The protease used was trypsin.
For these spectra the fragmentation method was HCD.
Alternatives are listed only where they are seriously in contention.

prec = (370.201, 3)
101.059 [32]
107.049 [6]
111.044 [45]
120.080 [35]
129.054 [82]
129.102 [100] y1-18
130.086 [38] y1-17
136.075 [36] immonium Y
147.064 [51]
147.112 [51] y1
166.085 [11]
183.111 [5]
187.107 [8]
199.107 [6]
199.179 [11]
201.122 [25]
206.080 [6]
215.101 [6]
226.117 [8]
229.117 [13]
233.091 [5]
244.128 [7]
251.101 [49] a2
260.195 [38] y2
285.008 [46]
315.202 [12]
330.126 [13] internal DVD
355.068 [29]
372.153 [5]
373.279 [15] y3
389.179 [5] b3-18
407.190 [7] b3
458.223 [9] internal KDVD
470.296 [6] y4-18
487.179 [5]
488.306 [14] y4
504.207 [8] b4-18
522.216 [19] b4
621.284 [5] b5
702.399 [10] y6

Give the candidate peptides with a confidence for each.
DYKDVDLLK
Chance of being right: 98%
Also possible: -

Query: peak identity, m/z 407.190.
The annotation at m/z 407.190 is b3, which stands for the first 3 residues (DYK), charge 1+.